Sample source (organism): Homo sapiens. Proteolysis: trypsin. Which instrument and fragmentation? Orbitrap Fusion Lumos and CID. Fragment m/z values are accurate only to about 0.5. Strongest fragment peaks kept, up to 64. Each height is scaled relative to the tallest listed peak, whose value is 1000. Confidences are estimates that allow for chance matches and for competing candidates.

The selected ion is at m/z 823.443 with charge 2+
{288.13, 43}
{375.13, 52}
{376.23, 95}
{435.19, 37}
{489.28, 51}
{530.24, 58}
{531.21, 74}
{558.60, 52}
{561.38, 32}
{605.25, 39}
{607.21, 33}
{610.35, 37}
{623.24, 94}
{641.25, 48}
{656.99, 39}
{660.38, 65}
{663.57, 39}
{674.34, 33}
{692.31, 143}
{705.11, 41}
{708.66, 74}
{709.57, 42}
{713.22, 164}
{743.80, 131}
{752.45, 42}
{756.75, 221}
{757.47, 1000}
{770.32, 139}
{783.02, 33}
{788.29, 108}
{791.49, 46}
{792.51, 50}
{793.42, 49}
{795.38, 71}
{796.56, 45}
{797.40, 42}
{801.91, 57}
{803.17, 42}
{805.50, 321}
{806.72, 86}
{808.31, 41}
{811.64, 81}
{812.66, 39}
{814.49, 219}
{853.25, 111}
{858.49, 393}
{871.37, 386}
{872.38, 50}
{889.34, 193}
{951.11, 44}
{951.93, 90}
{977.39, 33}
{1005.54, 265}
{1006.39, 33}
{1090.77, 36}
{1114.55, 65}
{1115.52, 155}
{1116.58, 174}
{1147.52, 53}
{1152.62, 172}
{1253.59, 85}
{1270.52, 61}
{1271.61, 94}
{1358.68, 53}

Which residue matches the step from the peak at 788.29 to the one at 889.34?
Taking the difference yields 101.05, in agreement with threonine (T), residue mass 101.05.

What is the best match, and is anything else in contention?
GTAYTFFTPGNLK(tmt)
Reliability: 99%

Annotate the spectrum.
375.13: b4-H2O, 376.23: y1, 489.28: y2, 623.24: b6-H2O, 641.25: b6, 660.38: y4, 757.47: y5, 770.32: b7-H2O, 788.29: b7, 814.49: parent-H2O 2+, 858.49: y6, 871.37: b8-H2O, 872.38: b8-H2O iso1, 889.34: b8, 1005.54: y7, 1006.39: y7 iso1, 1152.62: y8, 1253.59: y9 or b12-NH3, 1270.52: b12

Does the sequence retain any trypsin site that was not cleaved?
It has none.

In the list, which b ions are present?
b6, b7, b8 and b12.

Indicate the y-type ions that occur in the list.
y1, y2, y4, y5, y6, y7 and y8.

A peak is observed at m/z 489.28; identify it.
Identity of m/z 489.28: y2 - the last 2 residues (LK), charge 1+.